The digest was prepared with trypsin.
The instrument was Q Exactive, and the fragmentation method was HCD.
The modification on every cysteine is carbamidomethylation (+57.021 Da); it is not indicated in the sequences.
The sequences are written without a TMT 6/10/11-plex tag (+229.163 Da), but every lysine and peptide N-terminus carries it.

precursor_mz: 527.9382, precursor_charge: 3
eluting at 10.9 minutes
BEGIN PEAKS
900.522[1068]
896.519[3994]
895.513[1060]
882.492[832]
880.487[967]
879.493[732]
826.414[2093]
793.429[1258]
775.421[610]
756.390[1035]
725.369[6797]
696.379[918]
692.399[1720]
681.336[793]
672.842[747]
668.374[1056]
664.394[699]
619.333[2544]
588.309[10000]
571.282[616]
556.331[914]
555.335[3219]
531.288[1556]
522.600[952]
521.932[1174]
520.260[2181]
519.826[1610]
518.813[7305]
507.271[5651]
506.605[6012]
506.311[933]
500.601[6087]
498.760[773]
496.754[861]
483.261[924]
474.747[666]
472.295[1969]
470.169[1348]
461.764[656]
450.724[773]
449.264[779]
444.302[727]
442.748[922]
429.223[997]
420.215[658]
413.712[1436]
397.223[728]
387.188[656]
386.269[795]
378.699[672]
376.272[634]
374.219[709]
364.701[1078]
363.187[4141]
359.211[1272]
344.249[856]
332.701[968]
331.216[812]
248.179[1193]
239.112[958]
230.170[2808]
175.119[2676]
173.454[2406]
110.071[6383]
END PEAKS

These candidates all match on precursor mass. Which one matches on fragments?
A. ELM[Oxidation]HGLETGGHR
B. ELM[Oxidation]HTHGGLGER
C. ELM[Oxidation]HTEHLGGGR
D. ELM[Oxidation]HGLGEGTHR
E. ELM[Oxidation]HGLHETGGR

Selected: B, ELM[Oxidation]HTHGGLGER.

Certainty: confident, 99%
Annotated peaks: {"Imm-H": 110.071, "y1": 175.119, "whole tag": 230.170, "a1": 331.216, "b1": 359.211, "y7^2": 363.187, "b4^2": 378.699, "y8^2": 413.712, "b5-H2O^2": 420.215, "b5^2": 429.223, "a2": 444.302, "b2": 472.295, "precursor-CH4SO^3": 506.605, "precursor-H2O^3": 521.932, "y5": 531.288, "b3-CH4SO": 555.335, "y6-NH3": 571.282, "y6": 588.309, "b3": 619.333, "y7": 725.369, "b4": 756.390, "y8": 826.414}